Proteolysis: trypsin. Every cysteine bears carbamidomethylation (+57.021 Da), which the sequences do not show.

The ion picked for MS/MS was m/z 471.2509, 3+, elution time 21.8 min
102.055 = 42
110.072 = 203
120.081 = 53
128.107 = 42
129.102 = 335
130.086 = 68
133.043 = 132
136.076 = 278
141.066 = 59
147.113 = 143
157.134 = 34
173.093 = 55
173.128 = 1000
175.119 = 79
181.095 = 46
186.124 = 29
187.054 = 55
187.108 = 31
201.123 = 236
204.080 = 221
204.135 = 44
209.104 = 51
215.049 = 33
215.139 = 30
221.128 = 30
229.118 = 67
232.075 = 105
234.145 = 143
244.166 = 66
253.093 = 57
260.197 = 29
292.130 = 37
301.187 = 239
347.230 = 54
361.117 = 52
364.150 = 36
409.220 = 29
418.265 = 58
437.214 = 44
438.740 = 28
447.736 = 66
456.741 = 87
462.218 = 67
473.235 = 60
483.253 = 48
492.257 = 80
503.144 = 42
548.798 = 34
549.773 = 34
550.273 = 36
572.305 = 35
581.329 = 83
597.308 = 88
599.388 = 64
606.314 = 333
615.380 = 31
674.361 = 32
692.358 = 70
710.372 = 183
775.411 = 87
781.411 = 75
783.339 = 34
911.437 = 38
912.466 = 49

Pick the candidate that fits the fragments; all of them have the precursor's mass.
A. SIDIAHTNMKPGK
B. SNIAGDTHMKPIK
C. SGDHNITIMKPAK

A, namely SIDIAHTNMKPGK. How many b and y ions does each candidate match? 11 for A, 2 for B and 1 for C.

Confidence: 0.99
Marked peaks: 147.113 = y1+ +K, 204.135 = y2+ +G, 301.187 = y3+ +P, 674.361 = y6+ +NMK, 775.411 = y7+ +T, 912.466 = y8+ +H, 456.741 = y8++, 492.257 = y9++ +A, 548.798 = y10++ +I, 606.314 = y11++ +D, 201.123 = b2+ +SI, 129.102 = y1-H2O+, 130.086 = y1-NH3+, 186.124 = y2-H2O+, 187.108 = y2-NH3+, 447.736 = y8-H2O++, 483.253 = y9-H2O++, 597.308 = y11-H2O++, 173.128 = a2+, 209.104 = int AH, 229.118 = int ID, 437.214 = int DIAH, 110.072 = imm(H)
Likely interfering peptide: CAEYALSK, charge 2, m/z 471.22; its peaks: 232.075 = b2+, 234.145 = y2+, 347.230 = y3+, 361.117 = b3+, 418.265 = y4+, 581.329 = y5+, 710.372 = y6+, 781.411 = y7+